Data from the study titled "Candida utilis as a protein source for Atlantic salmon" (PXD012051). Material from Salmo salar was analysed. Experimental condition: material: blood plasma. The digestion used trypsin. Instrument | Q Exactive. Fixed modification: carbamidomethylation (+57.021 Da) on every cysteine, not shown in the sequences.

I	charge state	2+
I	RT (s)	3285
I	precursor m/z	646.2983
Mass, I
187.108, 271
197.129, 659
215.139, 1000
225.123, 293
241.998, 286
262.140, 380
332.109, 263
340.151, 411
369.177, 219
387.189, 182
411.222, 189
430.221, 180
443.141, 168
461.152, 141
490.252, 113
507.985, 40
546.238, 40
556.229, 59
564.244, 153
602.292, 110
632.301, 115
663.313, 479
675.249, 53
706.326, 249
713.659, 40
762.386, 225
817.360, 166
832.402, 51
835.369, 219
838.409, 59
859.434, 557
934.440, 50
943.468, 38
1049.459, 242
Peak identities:
- 262.140: y2+
- 490.252: y4+
- 706.326: y6+
- 835.369: y7+
- 934.440: y8+
- 1049.459: y9+
- 817.360: y7-H2O+
- 225.123: b2-H2O+
- 340.151: b3-H2O+
- 215.139: a2+
- 332.109: internal-SED
- 461.152: internal-ESED
Candidates, best first: {"EIDVESEDLKD": "99%"}
Modified residues: none
Chemical formula: C53H86N12O25
Monoisotopic mass: 1290.5827 Da
Precursor error: -0.5 ppm
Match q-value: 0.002
Protein's organism: Salmo salar
Neutral mass: 1290.582 Da